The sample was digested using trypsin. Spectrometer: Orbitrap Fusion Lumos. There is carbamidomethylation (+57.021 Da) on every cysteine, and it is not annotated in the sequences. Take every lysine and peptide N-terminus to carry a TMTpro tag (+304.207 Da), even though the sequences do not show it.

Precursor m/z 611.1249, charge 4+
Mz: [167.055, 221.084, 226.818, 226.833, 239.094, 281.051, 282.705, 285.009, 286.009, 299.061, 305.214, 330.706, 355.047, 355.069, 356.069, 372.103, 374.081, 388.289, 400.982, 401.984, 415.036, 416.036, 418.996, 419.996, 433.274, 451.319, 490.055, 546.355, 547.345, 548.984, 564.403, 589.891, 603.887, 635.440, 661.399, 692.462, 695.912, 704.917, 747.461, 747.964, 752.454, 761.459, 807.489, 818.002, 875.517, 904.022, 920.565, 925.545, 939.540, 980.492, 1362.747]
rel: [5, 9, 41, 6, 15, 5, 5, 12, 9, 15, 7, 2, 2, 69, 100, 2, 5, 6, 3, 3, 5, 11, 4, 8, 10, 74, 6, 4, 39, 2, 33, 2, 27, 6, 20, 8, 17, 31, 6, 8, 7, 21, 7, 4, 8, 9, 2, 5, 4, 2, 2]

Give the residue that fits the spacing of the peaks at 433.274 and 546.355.
A gap of 113.081 fits leucine or isoleucine (L/I), residue mass 113.084.

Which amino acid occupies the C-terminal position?
K = lysine.

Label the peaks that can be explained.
{"y1": 451.32, "y2": 564.40, "y2^2": 282.71, "y3": 635.44, "y4": 692.46, "y5": 807.49, "y6": 920.57, "b1": 433.27, "b2": 546.36, "b4^2": 547.35, "b5^2": 603.89, "b6^2": 661.40, "b7^2": 704.92, "b8^2": 761.46, "b9^2": 818.00, "b10^2": 875.52, "b11^2": 904.02, "b12^2": 939.54, "b7-H2O^2": 695.91, "b8-H2O^2": 752.45, "intact tag": 305.21}

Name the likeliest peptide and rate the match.
QLDKLN[Deamidated]SLLDGALK
How sure: confident